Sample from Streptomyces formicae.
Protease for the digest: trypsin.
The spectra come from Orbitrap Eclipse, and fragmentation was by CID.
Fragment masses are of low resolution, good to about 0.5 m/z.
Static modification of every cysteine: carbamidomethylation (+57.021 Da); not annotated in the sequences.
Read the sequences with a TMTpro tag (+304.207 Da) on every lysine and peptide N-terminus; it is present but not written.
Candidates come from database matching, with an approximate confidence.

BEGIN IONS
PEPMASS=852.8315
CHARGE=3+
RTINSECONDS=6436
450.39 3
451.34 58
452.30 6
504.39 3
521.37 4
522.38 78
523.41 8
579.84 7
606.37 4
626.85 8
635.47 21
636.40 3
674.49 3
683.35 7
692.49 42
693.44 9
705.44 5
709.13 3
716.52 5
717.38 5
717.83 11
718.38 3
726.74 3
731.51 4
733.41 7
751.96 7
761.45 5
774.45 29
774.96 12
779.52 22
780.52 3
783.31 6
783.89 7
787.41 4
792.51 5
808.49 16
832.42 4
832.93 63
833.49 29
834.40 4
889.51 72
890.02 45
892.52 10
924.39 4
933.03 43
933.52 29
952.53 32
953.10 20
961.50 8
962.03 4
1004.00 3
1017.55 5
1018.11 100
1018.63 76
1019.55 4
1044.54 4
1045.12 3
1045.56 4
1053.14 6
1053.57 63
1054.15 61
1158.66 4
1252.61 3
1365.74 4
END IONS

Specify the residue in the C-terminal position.
Lysine, symbol K.

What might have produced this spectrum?
DAELPTSAYLSLVLSGIAK
Confidence: 99%

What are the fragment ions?
1018.11,b17++
522.38,y2+
889.51,b14++
832.93,b13++
1053.57,b18++
451.34,y1+
933.03,b15++
692.49,y4+
952.53,b16-H2O++
774.45,b12-H2O++
779.52,y5+
635.47,y3+
717.83,b11-H2O++
892.52,y6+
693.44,y4+ 13C
523.41,y2+ 13C
626.85,b9++
683.35,b10++
733.41,b4+
452.30,y1+ 13C
705.44,a4+
1365.74,b10+
636.40,y3+ 13C
780.52,y5+ 13C
1252.61,b9+
504.39,y2-H2O+

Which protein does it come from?
Aminopeptidase N (KY5_2782, A0A291Q7N3), residues 585 to 603.

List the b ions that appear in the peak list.
b4, b9, b10, b13, b14, b15, b17 and b18.

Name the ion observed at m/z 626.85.
mz=626.85; ion=b9++; description=the first 9 residues (DAELPTSAY), charge 2+

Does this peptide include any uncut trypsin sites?
Zero missed sites.